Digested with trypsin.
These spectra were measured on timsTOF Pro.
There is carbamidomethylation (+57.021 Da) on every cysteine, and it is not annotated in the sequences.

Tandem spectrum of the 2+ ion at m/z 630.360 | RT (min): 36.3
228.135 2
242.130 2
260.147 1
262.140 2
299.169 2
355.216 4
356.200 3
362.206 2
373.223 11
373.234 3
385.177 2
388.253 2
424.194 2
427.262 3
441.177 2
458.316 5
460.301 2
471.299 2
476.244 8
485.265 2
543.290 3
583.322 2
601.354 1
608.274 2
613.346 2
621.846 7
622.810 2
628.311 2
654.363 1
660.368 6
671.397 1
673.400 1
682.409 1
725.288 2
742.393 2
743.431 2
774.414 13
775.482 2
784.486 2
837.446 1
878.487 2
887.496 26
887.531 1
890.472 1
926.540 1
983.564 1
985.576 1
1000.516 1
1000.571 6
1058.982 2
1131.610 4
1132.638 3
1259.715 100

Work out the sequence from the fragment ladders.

Neutral precursor mass: 1258.705 Da, from m/z 630.360 at charge 2+.

With water plus a proton (19.018) as the starting point, the y ladder from the C-terminus reads:
y 362.206: +343.188 = a gap of unknown composition
y 476.244: +114.038 = N
y 660.368: +184.124 = a gap consistent with A + L/I
y 774.414: +114.046 = N
y 887.496: +113.082 = L/I
y 1000.571: +113.075 = L/I
y 1131.610: +131.039 = M
From the last y ion to the whole peptide (MH+): 128.10 = K

b ladder (N-terminus first), start = proton (1.007):
b2 260.147: +259.140 = a gap consistent with K + M
b3 373.223: +113.076 = L/I
b 671.397: +298.174 = a gap of unknown composition
b 784.486: +113.089 = L/I

b 671.397 plus y 660.368 differs from the neutral mass plus two protons by 71.05 = A

Putting the steps together: KMLLNALN[343.188 Da]. This is not a full sequence. L = Leu or Ile.

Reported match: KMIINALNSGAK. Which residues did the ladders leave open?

343.188 Da is SGAK, whose residues add up to 343.186.
Whole peptide: calculated 1258.707 Da, measured 1258.705.

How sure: 0.99
Identified fragments: 362.206 is y4, 476.244 is y5 +N, 660.368 is y7 +AL, 774.414 is y8 +N, 887.496 is y9 +I, 1000.571 is y10 +I, 1131.610 is y11 +M, 260.147 is b2 +KM, 373.223 is b3 +I, 671.397 is b6 +INA, 784.486 is b7 +L, 983.564 is y10-NH3, 242.130 is b2-H2O, 355.216 is b3-H2O, 356.200 is b3-NH3, 583.322 is b5-NH3, 654.363 is b6-NH3, 621.846 is prec-NH3++, 1259.715 is prec, 299.169 is internal INA